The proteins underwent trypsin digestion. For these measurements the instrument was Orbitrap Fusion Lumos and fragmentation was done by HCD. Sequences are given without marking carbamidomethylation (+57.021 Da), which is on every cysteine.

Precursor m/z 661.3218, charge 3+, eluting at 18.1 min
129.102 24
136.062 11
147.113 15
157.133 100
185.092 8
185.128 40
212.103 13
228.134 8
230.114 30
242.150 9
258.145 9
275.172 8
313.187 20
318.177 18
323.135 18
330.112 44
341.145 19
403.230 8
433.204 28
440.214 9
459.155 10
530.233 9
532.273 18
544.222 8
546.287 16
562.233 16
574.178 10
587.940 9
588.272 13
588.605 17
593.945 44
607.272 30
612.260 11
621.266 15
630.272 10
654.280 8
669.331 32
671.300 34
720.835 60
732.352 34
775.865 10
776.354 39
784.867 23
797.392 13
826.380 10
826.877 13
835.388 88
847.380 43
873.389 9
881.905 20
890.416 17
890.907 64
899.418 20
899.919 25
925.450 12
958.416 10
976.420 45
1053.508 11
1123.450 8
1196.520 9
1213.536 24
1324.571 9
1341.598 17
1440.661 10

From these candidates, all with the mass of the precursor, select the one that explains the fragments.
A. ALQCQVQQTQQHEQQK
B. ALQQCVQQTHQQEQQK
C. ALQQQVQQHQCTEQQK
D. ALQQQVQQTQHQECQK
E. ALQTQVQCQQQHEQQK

Candidate E.

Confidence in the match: high
Fragment ions:
ion	m/z
y1	147.113
y2	275.172
y3	403.230
y4	532.273
y5	669.331
y6	797.392
y7	925.450
y8	1053.508
y9	1213.536
y9++	607.272
y10	1341.598
y10++	671.300
y11	1440.661
y11++	720.835
y12++	784.867
y13++	835.388
y14++	899.418
b2	185.128
b3	313.187
y1-H2O	129.102
y2-NH3	258.145
y9-NH3	1196.520
y10-NH3	1324.571
y12-H2O++	775.865
y12-NH3++	776.354
y13-H2O++	826.380
y13-NH3++	826.877
y14-H2O++	890.416
y14-NH3++	890.907
a2	157.133
internal QT-H2O	212.103
internal QV	228.134
internal QT	230.114
internal LQ	242.150
y14++ 13C	899.919
Probably mixed in: EAM(ox)EDGEIDGNK (2+), giving y3 318.177, y4 433.204, y5 546.287, y7 732.352, y8 847.380, y9 976.420, y10 1123.450